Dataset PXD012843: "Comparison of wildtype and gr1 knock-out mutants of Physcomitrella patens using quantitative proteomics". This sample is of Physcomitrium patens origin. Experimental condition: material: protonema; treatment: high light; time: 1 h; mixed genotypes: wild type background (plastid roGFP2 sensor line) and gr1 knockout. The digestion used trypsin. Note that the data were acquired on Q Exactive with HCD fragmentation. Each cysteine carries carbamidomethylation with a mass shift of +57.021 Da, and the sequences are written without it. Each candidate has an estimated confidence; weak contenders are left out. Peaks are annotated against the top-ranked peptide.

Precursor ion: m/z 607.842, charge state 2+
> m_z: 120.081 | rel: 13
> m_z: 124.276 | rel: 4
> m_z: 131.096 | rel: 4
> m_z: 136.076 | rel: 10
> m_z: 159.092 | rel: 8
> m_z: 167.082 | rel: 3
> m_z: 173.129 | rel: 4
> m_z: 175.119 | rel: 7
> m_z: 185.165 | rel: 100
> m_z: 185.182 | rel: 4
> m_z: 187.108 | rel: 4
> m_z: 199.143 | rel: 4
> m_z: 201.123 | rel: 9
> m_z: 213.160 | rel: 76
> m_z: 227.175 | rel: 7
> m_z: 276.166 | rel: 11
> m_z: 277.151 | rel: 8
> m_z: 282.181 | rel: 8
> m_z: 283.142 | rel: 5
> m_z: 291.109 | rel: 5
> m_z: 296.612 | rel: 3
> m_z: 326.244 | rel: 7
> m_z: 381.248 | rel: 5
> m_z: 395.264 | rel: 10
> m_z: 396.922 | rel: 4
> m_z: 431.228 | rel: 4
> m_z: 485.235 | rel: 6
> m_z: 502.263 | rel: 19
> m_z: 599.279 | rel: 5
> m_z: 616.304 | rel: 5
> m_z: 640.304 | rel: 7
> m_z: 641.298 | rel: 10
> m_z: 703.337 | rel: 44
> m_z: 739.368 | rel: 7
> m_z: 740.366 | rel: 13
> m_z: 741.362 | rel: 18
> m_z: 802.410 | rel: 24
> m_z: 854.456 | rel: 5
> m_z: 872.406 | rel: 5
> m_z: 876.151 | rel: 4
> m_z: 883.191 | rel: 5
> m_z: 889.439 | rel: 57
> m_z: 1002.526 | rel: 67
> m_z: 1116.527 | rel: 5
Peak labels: y_1 +R (175.119); y_2 +T (276.166); y_4 +PE (502.263); y_5 +N (616.304); y_6 +S (703.337); y_7 +V (802.410); y_8 +S (889.439); y_9 +L (1002.526); b_2 +VI (213.160); b_3 +L (326.244); y_4-NH3 (485.235); y_5-NH3 (599.279); y_8-NH3 (872.406); b_4-H2O (395.264); a_2 (185.165); internal-LS-CO (173.129); internal-SV (187.108); internal-LS (201.123); internal-IL (227.175)
Best hit: VILSVSNPETR
Estimated confidence: almost certain, 99%
Other candidates: none
PTMs: none
Calculated mass: 1213.6667 Da
Intensity explained: 74%
Cleavages seen: 8 of 10
Measured neutral mass: 1213.669 Da
Stretches of unproven order: V1-I2, P8-E9